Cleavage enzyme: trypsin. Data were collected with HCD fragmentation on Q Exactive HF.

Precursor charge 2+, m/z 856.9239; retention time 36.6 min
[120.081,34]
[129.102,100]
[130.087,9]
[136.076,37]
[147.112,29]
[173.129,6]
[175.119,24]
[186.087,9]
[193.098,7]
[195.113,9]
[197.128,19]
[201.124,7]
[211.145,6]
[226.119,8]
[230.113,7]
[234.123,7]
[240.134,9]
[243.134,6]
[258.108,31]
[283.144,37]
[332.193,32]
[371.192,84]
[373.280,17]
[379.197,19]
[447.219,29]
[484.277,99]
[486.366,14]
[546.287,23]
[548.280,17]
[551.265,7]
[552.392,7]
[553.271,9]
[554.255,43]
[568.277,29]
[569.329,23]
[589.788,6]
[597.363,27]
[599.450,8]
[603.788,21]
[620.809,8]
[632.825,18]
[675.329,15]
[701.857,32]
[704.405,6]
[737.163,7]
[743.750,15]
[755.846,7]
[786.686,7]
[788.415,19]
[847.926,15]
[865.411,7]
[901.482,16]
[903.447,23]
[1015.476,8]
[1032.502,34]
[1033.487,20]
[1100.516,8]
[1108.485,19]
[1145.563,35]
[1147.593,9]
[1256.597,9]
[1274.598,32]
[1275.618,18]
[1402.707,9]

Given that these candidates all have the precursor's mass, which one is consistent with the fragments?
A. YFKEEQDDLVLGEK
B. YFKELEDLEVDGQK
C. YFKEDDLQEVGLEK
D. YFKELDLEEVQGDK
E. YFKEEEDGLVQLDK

(B)
Matches among the b and y ions: 6 for A, 12 for B, 6 for C, 10 for D and 6 for E.

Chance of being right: 99%
Fragment annotation: immonium F at 120.081; y1-18 at 129.102; y1-17 at 130.087; immonium Y at 136.076; y1 at 147.112; a2 at 283.144; y3 at 332.193; y4 at 447.219; y5 at 546.287; b4 at 568.277; y6 at 675.329; y12(2+) at 701.857; y7 at 788.415; prec-18(2+) at 847.926; y8 at 903.447; y10 at 1145.563; y11-18 at 1256.597; y11 at 1274.598; y12 at 1402.707